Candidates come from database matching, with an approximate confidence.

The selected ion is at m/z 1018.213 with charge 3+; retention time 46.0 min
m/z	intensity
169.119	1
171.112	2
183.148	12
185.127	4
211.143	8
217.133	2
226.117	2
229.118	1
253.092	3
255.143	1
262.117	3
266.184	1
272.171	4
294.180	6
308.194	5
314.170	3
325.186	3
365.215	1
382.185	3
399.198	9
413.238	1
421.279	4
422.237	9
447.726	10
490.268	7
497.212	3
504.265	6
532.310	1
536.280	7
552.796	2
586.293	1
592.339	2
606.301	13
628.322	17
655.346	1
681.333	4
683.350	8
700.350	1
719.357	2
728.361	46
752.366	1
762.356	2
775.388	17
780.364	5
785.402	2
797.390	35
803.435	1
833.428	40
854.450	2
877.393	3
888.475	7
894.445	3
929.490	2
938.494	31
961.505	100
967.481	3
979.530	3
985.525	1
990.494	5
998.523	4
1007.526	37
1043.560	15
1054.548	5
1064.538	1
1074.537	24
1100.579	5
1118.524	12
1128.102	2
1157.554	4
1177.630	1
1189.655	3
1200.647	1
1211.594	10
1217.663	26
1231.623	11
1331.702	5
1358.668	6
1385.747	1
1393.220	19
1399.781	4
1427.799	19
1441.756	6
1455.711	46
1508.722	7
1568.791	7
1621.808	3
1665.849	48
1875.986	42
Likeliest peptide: VAPPVQNFNPIPIPLPFHDAIFPQMPR
How sure: near certain
Modifications: none | Formula: C146H218N36O34S | Intensity explained: 70% | Order taken from the database: V1-A2, V5-Q6, N7-F8, P12-I13, D19-A20, P23-M25, P26-R27
What each peak is: y_25³⁺ (961.51) | y_14 (1665.85) | y_12²⁺ (728.36) | y_12 (1455.71) | y_16 (1875.99) | y_14²⁺ (833.43) | y_16²⁺ (938.49) | y_9 (1074.54) | y_24²⁺ (1393.22) | y_5 (628.32) | y_6 (775.39) | y_18²⁺ (1043.56) | y_10²⁺ (606.30) | int PI-CO (183.15) | y_10 (1211.59) | int PPVQ (422.24) | int PI (211.14) | int PPVQNF (683.35) | y_13 (1568.79) | y_7 (888.48) | int PPVQN (536.28) | y_11 (1358.67) | y_25²⁺ (1441.76) | int PPV (294.18) | int PIP (308.19) | y_19²⁺ (1100.58) | int PIPI (421.28) | int AI (185.13) | y_2 (272.17) | int PFHDAI (681.33) | int NF (262.12) | int PFHD (497.21) | int HD (253.09) | int PFH (382.19) | int PVQ (325.19) | b_2 (171.11) | y_16-H2O²⁺ (929.49) | b_6 (592.34) | int PQ (226.12) | y_12-H2O²⁺ (719.36) | b_11 (1177.63) | int PVQNF (586.29) | b_10 (1064.54) | y_2-NH3 (255.14) | b_4 (365.22)

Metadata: The sample under study is from Arabidopsis thaliana. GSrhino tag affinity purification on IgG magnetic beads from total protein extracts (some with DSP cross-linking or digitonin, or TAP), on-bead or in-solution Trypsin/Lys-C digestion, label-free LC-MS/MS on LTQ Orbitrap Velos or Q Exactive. The protease here was trypsin.